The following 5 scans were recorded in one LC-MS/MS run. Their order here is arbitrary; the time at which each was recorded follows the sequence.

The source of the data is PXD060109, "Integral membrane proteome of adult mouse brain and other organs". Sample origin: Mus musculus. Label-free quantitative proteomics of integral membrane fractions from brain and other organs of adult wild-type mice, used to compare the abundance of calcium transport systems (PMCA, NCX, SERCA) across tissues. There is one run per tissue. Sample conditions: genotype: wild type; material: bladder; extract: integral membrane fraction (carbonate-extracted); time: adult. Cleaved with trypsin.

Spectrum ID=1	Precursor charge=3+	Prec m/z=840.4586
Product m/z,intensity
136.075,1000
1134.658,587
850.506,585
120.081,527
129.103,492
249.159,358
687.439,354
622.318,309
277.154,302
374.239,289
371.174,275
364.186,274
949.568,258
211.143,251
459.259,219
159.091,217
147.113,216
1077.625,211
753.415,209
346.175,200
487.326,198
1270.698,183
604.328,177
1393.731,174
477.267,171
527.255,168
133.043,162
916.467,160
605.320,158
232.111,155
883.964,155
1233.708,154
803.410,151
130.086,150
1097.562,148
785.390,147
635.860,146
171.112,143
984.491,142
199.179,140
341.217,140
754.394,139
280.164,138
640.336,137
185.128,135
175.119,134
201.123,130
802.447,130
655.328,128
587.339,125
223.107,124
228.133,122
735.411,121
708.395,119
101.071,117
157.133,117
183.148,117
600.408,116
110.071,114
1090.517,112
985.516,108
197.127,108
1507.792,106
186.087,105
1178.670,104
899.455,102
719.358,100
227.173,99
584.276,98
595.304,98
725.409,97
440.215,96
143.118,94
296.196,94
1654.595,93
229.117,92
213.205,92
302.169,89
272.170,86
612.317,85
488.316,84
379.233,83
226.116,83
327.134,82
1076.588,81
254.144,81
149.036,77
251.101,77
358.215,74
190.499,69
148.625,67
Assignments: 147.113 y(1) +K, 374.239 y(3) +NI, 487.326 y(4) +L, 600.408 y(5) +L, 687.439 y(6) +S, 850.506 y(7) +Y, 949.568 y(8) +V, 1077.625 y(10) +GA, 1134.658 y(11) +G, 1233.708 y(12) +V, 1393.731 y(13) +C[+57.0215], 802.447 y(15)^2 +PL, 883.964 y(16)^2 +Y, 1178.670 y(21)^2, 277.154 b(2) +YL, 364.186 b(3) +S, 527.255 b(4) +Y, 640.336 b(5) +L, 753.415 b(6) +L, 916.467 b(7) +Y, 129.103 y(1)-18, 130.086 y(1)-17, 346.175 b(3)-18, 622.318 b(5)-18, 735.411 b(6)-18, 249.159 a(2), 143.118 internal AV-28, 171.112 internal AV, 183.148 internal PL-28, 186.087 internal GGA, 199.179 internal LL-28, 201.123 internal LS, 211.143 internal PL, 223.107 internal SY-28, 227.173 internal LL, 228.133 internal LN, 251.101 internal SY, 341.217 internal LLN, 371.174 internal PLC[+57.0215], 477.267 internal LSYL, 133.043 Imm-C(cam), 136.075 Imm-Y
Peptide: YLSYLLYPLC[+57.0215]VGGAVYSLLNIK
Chance of being right: 99%
RT: 147.9 min

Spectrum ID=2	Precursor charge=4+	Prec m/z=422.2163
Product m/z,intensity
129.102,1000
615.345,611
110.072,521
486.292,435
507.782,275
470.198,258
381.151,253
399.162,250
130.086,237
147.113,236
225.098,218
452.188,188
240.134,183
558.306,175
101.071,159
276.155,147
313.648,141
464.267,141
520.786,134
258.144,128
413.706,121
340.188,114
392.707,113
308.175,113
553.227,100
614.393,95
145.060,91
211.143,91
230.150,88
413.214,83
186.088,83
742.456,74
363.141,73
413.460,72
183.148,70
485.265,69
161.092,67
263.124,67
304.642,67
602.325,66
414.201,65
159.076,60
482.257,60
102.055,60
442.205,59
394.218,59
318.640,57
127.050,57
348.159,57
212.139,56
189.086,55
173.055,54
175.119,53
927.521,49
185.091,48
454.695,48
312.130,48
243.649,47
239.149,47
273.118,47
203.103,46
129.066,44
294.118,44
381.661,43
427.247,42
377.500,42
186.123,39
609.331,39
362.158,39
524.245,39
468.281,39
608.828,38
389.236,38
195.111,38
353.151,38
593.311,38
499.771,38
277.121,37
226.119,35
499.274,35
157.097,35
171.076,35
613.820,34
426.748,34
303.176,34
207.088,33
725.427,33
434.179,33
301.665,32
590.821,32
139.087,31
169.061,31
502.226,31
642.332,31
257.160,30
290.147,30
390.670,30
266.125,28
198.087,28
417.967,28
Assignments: 147.113 y(1) +K, 276.155 y(2) +E, 389.236 y(3) +L, 486.292 y(4) +P, 243.649 y(4)^2, 927.521 y(8), 464.267 y(8)^2, 507.782 y(9)^2 +S, 558.306 y(10)^2 +T, 608.828 y(11)^2 +T, 225.098 b(2) +HS, 312.130 b(3) +S, 399.162 b(4) +S, 470.198 b(5) +A, 129.102 y(1)-18, 130.086 y(1)-17, 258.144 y(2)-18, 468.281 y(4)-18, 426.748 y(7)-18^2, 427.247 y(7)-17^2, 499.274 y(9)-17^2, 207.088 b(2)-18, 294.118 b(3)-18, 381.151 b(4)-18, 452.188 b(5)-18, 277.121 b(6)-18^2, 442.205 a(5), 127.050 internal SG-18, 145.060 internal SG, 159.076 internal SA, 161.092 internal TS-28, 171.076 internal TS-18, 183.148 internal PL-28, 185.091 internal TT-18, 186.088 internal GQ, 189.086 internal TS, 203.103 internal TT, 211.143 internal PL, 257.160 internal QK, 273.118 internal SGQ, 340.188 internal PLE, 101.071 Imm-Q, 102.055 Imm-E, 110.072 Imm-H, 499.771 y(9)-17^2 isotope, 609.331 y(11)^2 isotope
Peptide: HSSSATTSGQQKPLEK
Chance of being right: 99%
RT: 18.0 min

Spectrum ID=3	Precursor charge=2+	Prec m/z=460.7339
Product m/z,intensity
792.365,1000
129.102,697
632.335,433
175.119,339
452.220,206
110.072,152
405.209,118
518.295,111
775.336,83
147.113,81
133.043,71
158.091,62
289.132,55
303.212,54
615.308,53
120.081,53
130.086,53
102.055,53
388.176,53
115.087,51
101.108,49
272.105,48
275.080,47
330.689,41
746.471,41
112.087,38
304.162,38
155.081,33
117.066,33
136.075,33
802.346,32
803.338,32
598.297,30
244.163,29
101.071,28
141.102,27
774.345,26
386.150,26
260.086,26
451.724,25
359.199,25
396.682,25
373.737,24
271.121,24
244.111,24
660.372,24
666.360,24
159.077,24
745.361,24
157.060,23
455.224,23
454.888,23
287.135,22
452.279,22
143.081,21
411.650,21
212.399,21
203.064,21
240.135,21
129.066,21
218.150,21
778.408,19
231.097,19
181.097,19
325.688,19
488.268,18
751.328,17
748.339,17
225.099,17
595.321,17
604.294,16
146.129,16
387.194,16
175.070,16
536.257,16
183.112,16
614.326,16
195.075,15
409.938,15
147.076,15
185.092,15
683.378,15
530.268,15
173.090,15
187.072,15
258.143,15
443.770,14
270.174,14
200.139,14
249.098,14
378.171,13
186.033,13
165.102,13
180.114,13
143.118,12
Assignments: 175.119 y(1) +R, 304.162 y(2) +E, 405.209 y(3) +T, 518.295 y(4) +L, 632.335 y(5) +N, 792.365 y(6) +C[+57.0215], 289.132 b(2) +KC[+57.0215], 158.091 y(1)-17, 287.135 y(2)-17, 614.326 y(5)-18, 615.308 y(5)-17, 775.336 y(6)-17, 271.121 b(2)-18, 272.105 b(2)-17, 386.150 b(3)-17, 101.108 a(1), 451.724 p-18^2, 452.220 p-17^2, 231.097 internal TE, 275.080 internal C[+57.0215]N, 102.055 Imm-E, 112.087 Imm-R-17, 133.043 Imm-C(cam)
Peptide: KC[+57.0215]NLTER
Chance of being right: 99%
RT: 18.3 min

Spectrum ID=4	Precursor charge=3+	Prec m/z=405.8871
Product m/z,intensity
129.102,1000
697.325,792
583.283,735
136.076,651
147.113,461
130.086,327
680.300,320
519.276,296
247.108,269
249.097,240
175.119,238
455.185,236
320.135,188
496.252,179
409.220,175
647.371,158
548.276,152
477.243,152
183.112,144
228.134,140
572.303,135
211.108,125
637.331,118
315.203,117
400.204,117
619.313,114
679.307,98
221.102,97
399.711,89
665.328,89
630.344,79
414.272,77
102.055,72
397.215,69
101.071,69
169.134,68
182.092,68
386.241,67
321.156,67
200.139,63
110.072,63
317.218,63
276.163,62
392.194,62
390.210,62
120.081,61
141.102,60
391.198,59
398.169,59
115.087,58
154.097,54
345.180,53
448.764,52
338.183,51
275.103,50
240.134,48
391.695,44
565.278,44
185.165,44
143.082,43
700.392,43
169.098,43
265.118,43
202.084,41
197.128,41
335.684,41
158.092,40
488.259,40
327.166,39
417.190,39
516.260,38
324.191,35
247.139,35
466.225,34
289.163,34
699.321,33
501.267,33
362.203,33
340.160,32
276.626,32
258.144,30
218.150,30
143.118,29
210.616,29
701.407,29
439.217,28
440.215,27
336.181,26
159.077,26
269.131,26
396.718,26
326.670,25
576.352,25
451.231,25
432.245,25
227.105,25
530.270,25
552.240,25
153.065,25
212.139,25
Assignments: 147.113 y(1) +K, 218.150 y(2) +A, 315.203 y(3) +P, 386.241 y(4) +A, 258.144 y(5)^2 +E, 572.303 y(6) +G, 700.392 y(7) +K, 448.764 y(9)^2 +PV, 249.097 b(2) +[-17.0265]-QH, 320.135 b(3) +A, 417.190 b(4) +P, 516.260 b(5) +V, 451.231 b(9)^2, 129.102 y(1)-18, 130.086 y(1)-17, 200.139 y(2)-18, 221.102 a(2), 488.259 a(5), 101.071 Imm-Q, 102.055 Imm-E, 110.072 Imm-H
Peptide: [-17.0265]-QHAPVKGEAPAK
Chance of being right: 99%
RT: 26.6 min

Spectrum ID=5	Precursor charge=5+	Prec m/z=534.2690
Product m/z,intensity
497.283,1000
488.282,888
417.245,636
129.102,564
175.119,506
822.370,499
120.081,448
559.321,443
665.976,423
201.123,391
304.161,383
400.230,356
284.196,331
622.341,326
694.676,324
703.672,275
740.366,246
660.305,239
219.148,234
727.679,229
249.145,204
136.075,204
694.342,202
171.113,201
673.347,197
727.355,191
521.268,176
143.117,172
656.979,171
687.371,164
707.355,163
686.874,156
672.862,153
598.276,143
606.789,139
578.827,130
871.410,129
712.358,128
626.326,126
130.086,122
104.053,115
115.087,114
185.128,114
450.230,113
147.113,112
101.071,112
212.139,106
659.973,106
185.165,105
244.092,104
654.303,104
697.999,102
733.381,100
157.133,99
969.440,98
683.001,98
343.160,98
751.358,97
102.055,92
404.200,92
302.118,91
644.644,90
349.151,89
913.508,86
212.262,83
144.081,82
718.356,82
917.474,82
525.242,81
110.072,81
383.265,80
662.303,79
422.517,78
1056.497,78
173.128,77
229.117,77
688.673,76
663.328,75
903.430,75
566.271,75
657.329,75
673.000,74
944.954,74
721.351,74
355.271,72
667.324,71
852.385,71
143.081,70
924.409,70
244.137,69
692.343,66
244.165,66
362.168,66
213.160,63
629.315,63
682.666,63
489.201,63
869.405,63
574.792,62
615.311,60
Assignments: 175.119 y(1) +R, 304.161 y(2) +E, 417.245 y(3) +L, 488.282 y(4) +A, 559.321 y(5) +A, 913.508 y(9), 578.827 y(11)^2 +SR, 622.341 y(12)^2 +S, 672.862 y(13)^2 +T, 663.328 y(18)^3, 712.358 y(19)^3 +F, 598.276 b(10)^2, 662.303 b(11)^2 +Q, 665.976 b(18)^3, 703.672 b(19)^3 +L, 727.355 b(20)^3 +A, 212.139 b(2)-64, 869.405 b(15)-17^2, 101.071 Imm-Q, 102.055 Imm-E, 104.053 Imm-M, 120.081 Imm-F
Peptide: KM[+15.9949]GSIFDREDQTSSRPGSLAALER
Chance of being right: 99%
Likely interfering peptide: VALVYGQMNEPPGAR [z=3] - 171.113 b(2), 284.196 b(3), 383.265 b(4), 400.230 y(4), 497.283 y(5), 626.326 y(6), 740.366 y(7), 871.410 y(8)
RT: 79.6 min